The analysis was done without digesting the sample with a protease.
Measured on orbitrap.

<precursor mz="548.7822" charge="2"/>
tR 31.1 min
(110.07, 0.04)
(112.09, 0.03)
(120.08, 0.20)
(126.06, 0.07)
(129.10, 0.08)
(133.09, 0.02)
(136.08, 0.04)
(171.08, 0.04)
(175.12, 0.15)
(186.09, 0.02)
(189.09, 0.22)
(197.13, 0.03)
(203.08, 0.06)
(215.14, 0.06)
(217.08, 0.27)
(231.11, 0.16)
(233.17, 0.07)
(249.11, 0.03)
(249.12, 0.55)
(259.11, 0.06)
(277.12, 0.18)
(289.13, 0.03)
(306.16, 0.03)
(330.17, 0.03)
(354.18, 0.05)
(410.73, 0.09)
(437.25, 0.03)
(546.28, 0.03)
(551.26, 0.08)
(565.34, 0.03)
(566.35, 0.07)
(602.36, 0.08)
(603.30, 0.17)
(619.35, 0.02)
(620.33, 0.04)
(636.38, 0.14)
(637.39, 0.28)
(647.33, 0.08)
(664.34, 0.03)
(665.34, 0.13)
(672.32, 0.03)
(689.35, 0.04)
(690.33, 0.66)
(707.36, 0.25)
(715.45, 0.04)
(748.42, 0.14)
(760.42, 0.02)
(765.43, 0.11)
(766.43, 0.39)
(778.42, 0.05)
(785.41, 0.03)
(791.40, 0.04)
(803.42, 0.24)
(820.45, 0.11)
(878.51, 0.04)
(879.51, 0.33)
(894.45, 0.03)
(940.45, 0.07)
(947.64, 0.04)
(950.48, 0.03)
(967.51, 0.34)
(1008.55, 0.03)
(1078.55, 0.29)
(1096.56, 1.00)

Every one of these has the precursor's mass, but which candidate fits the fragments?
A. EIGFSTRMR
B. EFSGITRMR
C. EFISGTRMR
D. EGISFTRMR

EFISGTRMR, candidate C.

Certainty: almost certain
Peak annotations: 175.12 is y1, 306.16 is y2, 620.33 is y5, 707.36 is y6, 354.18 is y6 2+, 820.45 is y7, 410.73 is y7 2+, 967.51 is y8, 277.12 is b2, 791.40 is b7, 289.13 is y2-NH3, 546.28 is y4-NH3, 603.30 is y5-NH3, 689.35 is y6-H2O, 690.33 is y6-NH3, 803.42 is y7-NH3, 950.48 is y8-NH3, 259.11 is b2-H2O, 249.12 is a2, 1096.56 is precursor, 112.09 is imm(R-NH3), 120.08 is imm(F)
Further peaks fit a co-eluting peptide: SEIEAKVRY, 2+, precursor 547.80. Ions: 217.08 is b2, 330.17 is b3, 437.25 is y3, 565.34 is y4, 636.38 is y5, 765.43 is y6, 878.51 is y7